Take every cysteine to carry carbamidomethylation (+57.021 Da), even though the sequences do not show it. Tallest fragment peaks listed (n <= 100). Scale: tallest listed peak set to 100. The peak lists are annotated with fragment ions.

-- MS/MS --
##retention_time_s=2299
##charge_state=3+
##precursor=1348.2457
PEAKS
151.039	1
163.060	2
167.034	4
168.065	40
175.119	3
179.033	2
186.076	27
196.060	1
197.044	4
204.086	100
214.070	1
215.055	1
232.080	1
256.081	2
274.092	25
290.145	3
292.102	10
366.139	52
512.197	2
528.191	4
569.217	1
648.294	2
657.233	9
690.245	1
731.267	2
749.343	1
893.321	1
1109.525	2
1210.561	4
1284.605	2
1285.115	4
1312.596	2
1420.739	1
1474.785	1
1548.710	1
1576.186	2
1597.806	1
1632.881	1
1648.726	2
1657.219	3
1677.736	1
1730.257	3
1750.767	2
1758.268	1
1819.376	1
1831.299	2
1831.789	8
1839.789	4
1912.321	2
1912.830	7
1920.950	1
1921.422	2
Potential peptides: unassigned
Measured neutral mass: 4041.715 Da

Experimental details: The proteins were cleaved with trypsin. MS/MS fragmentation: HCD.